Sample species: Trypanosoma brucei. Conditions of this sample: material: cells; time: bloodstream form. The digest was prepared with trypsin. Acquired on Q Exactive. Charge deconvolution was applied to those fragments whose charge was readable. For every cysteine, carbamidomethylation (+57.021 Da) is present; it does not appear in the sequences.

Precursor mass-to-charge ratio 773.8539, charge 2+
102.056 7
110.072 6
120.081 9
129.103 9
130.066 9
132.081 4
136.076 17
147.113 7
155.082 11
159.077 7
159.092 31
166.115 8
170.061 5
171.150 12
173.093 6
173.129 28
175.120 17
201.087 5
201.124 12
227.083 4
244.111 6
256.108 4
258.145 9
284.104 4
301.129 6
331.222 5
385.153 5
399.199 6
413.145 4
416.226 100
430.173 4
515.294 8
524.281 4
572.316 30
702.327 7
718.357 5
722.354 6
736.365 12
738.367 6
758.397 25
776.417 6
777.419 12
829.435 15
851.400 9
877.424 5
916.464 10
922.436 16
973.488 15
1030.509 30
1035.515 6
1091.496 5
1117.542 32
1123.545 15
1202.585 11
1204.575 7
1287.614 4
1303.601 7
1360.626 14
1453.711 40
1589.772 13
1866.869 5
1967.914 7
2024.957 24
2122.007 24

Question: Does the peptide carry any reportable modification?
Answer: None.

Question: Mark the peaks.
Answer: 416.226 (y4+) | 1117.542 (y12+) | 159.092 (immonium W) | 1030.509 (y11+) | 572.316 (y6+) | 758.397 (y7+) | 175.120 (y1+) | 973.488 (y10+) | 829.435 (y8+) | 1360.626 (y15+) | 155.082 (internal PG) | 916.464 (y9+) | 515.294 (y5+) | 159.077 (internal SA) | 102.056 (immonium E) | 1303.601 (y14+) | 244.111 (b2+) | 399.199 (y4-NH3+) | 301.129 (b3+) | 430.173 (b4+)

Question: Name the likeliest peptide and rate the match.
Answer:
1) WGGESGGSAWGVPGSR, 99%